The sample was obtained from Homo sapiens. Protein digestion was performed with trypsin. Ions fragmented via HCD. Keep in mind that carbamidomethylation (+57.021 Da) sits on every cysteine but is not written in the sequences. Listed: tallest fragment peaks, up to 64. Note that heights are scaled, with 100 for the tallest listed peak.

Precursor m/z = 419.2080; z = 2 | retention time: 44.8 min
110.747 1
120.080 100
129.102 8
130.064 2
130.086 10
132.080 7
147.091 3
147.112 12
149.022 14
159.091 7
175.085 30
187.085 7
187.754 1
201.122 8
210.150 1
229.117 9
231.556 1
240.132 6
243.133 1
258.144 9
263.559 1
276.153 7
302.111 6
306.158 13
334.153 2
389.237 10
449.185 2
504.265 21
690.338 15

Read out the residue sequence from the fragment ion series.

With a charge of 2+, the precursor at m/z 419.2080 amounts to 836.401 Da as a neutral molecule.

The y-ion series, read from the C-terminus, with a start of 19.018 (water plus a proton):
y1 147.112: +128.094 = K
y2 276.153: +129.041 = E
y3 389.237: +113.084 = L/I
y4 504.265: +115.028 = D
y5 690.338: +186.073 = W
MH+ minus the last y ion: 147.07 = F

The match is FWDLEK (calculated mass 836.407 Da). The ladders do not distinguish L from I.

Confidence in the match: very high, 99%
Ions assigned: imm(F) = 120.080, y1-H2O = 129.102, y1-NH3 = 130.086, y1 = 147.112, imm(W) = 159.091, int. DL-CO = 201.122, int. DL = 229.117, int. LE = 243.133, y2-H2O = 258.144, y2 = 276.153, int. WD = 302.111, a2 = 306.158, b2 = 334.153, y3 = 389.237, y4 = 504.265, y5 = 690.338